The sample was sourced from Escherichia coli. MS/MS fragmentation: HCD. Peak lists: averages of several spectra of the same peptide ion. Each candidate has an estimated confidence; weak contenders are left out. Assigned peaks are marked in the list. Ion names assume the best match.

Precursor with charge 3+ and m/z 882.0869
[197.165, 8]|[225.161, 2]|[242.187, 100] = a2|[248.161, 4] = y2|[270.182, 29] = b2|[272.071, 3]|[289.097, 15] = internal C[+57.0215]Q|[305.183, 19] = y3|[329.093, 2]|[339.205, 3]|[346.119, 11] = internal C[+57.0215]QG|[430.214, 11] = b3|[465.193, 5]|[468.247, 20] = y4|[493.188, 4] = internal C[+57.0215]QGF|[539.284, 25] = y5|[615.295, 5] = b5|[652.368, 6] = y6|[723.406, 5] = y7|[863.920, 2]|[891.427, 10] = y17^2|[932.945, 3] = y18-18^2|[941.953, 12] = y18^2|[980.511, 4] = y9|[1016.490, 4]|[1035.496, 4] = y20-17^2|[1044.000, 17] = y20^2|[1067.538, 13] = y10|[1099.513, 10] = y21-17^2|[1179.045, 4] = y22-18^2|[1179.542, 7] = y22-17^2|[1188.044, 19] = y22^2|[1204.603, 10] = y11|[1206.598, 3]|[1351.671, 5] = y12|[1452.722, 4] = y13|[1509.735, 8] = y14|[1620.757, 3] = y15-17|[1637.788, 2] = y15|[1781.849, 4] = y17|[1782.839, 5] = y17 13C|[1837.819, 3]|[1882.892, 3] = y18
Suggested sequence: [+57.0215]-VIC[+57.0215]QGFTGSQGTFHSEQAIAYGTK
Estimated confidence: 0.99
Modified residues: carbamidomethylation on the N-terminus and carbamidomethylation on C3
Explained intensity: 92%
Bond coverage: 19 of 23
Protein match: Succinate--CoA ligase [ADP-forming] subunit alpha (sucD, P0AGE9)